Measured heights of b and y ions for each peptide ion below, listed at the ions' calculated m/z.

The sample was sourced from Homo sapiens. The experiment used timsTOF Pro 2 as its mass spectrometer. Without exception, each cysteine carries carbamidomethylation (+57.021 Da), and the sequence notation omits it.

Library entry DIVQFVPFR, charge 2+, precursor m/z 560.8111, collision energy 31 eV
229.118 : 29% <b(2)>
322.187 : 21% <y(2)>
328.187 : 5% <b(3)>
419.240 : 81% <y(3)>
456.245 : 20% <b(4)>
518.309 : 47% <y(4)>
603.314 : 20% <b(5)>
665.377 : 100% <y(5)>
793.436 : 69% <y(6)>
892.504 : 14% <y(7)>

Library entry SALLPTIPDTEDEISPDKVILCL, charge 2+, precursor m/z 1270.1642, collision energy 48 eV
272.160 : 40% <b(3)>
385.245 : 77% <b(4)>
583.345 : 21% <b(6)>
696.429 : 100% <b(7)>
1044.576 : 72% <y(9)>

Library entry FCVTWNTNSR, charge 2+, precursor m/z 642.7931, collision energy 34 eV
262.151 : 46% <y(2)>
308.106 : 54% <b(2)>
376.194 : 97% <y(3)>
407.175 : 49% <b(3)>
477.242 : 78% <y(4)>
508.222 : 23% <b(4)>
591.284 : 100% <y(5)>
777.364 : 96% <y(6)>
878.411 : 74% <y(7)>
977.480 : 63% <y(8)>
1137.511 : 12% <y(9)>

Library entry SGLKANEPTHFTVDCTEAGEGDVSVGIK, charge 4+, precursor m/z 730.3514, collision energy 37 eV
317.218 : 90% <y(3)>
416.287 : 27% <y(4)>
452.243 : 74% <y(9)^2+>
457.277 : 35% <b(5)>
480.753 : 30% <y(10)^2+>
503.319 : 27% <y(5)>
516.272 : 33% <y(11)^2+>
518.265 : 48% <b(10)^2+>
571.320 : 55% <b(6)>
591.799 : 81% <b(11)^2+>
602.387 : 79% <y(6)>
642.323 : 91% <b(12)^2+>
691.857 : 43% <b(13)^2+>
700.362 : 23% <b(7)>
711.332 : 49% <y(14)^2+>
717.414 : 30% <y(7)>
749.370 : 55% <b(14)^2+>
774.436 : 82% <y(8)>
797.415 : 32% <b(8)>
829.386 : 100% <b(15)^2+>
879.909 : 39% <b(16)^2+>
903.478 : 45% <y(9)>
944.431 : 12% <b(17)^2+>
960.500 : 64% <y(10)>
1031.537 : 47% <y(11)>
1035.522 : 10% <b(10)>
1160.579 : 21% <y(12)>

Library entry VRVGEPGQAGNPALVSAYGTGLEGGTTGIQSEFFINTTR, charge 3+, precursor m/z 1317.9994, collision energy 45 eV
491.257 : 48% <y(4)>
604.341 : 55% <y(5)>
751.410 : 47% <y(6)>
929.453 : 100% <y(17)^2+>
1093.540 : 15% <y(21)^2+>
1220.117 : 47% <b(26)^2+>
1242.611 : 10% <y(10)>
1270.641 : 21% <b(27)^2+>
1303.640 : 26% <y(25)^2+>
1444.227 : 31% <y(28)^2+>
1513.765 : 41% <y(13)>
1674.828 : 57% <b(34)^2+>

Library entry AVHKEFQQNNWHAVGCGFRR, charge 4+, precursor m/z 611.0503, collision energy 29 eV
308.172 : 100% <b(3)>
376.685 : 29% <y(6)^2+>
426.219 : 10% <y(7)^2+>
436.267 : 9% <b(4)>
461.737 : 53% <y(8)^2+>
530.267 : 59% <y(9)^2+>
535.310 : 9% <y(4)>
565.309 : 63% <b(5)>
598.794 : 52% <b(10)^2+>
623.307 : 65% <y(10)^2+>
680.328 : 21% <y(11)^2+>
691.834 : 35% <b(11)^2+>
695.341 : 10% <y(5)>
712.378 : 50% <b(6)>
737.349 : 38% <y(12)^2+>
752.362 : 26% <y(6)>
760.363 : 29% <b(12)^2+>
795.882 : 21% <b(13)^2+>
801.379 : 10% <y(13)^2+>
840.436 : 27% <b(7)>
851.430 : 38% <y(7)>
865.408 : 12% <y(14)^2+>
938.942 : 35% <y(15)^2+>
1003.464 : 41% <y(16)^2+>
1067.511 : 24% <y(17)^2+>
1196.581 : 43% <b(10)>